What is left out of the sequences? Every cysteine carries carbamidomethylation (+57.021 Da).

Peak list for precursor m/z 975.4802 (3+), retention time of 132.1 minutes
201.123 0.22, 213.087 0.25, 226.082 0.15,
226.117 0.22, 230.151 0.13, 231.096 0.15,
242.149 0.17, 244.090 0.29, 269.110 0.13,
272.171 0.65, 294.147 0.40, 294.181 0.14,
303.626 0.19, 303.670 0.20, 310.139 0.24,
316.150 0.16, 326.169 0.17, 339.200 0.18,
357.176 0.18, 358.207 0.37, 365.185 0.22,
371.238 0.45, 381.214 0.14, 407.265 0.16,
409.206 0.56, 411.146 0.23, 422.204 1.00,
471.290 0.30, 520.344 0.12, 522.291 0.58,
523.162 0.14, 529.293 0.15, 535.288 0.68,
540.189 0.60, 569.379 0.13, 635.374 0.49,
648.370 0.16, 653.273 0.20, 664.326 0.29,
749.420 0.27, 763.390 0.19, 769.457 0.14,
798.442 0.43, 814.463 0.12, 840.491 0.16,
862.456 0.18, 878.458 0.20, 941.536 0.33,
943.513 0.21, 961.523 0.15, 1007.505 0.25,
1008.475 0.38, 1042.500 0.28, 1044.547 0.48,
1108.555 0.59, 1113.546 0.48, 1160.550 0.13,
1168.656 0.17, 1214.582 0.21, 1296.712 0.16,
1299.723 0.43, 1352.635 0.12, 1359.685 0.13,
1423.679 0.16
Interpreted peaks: 201.12 [internal SL], 213.09 [b2], 230.15 [y2-CH4SO], 231.10 [internal TE], 242.15 [internal LGA], 294.15 [y2], 294.18 [internal PPV], 310.14 [b3], 316.15 [internal SLD], 358.21 [y4-CH4SO], 365.19 [y3], 381.21 [a4], 407.27 [internal PPVI], 409.21 [b4], 422.20 [y4], 471.29 [y5-CH4SO], 520.34 [internal PPVIL], 522.29 [b5], 535.29 [y5], 635.37 [b6], 648.37 [y6], 749.42 [y7], 798.44 [b7], 814.46 [y8-CH4SO], 878.46 [y8], 1007.51 [y9], 1042.50 [b9], 1044.55 [y10-CH4SO], 1108.56 [y10], 1113.55 [b10], 1214.58 [b11], 1423.68 [y13]
Plausible peptides:
1. DPPVILYDEATSSLDSITEETILGAM[Oxidation]K (99%)
Monoisotopic mass: 2923.4260 Da; Precursor mass error: -2.5 ppm; Bonds covered: 19 of 26; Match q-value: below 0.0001; Protein: Iron-sulfur clusters transporter ABCB7, mitochondrial (ABCB7, O75027); Residues: 626-652; Species: Homo sapiens

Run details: Species listed for the study: Caenorhabditis elegans and Homo sapiens. The protein sample was treated with trypsin for digestion. For these measurements the instrument was Q Exactive HF and fragmentation was done by HCD.